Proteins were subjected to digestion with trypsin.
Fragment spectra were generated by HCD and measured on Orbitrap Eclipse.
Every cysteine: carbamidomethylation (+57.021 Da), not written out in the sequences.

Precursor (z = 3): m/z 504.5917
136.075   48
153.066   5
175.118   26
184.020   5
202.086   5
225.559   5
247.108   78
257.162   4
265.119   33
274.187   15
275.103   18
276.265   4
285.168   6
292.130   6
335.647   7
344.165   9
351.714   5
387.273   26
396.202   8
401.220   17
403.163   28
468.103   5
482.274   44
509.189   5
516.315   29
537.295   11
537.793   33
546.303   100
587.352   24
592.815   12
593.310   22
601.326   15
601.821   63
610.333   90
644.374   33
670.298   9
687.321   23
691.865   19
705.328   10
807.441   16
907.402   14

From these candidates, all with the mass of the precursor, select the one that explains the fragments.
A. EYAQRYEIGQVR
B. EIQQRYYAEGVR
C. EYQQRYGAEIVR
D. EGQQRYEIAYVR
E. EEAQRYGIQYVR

Final answer: C, EYQQRYGAEIVR.

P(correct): 0.99
Annotated peaks: 136.075 immonium Y, 175.118 y1, 257.162 y2-NH3, 265.119 a2, 274.187 y2, 275.103 b2-H2O, 285.168 int QR, 292.130 int YQ, 344.165 b5-H2O++, 387.273 y3, 403.163 b3-H2O, 482.274 y8++, 516.315 y4, 537.295 y9-H2O++, 537.793 y9-NH3++, 546.303 y9++, 587.352 y5, 601.326 y10-H2O++, 601.821 y10-NH3++, 610.333 y10++, 644.374 y6, 687.321 b5-H2O, 691.865 y11++, 705.328 b5, 807.441 y7, 907.402 b7-H2O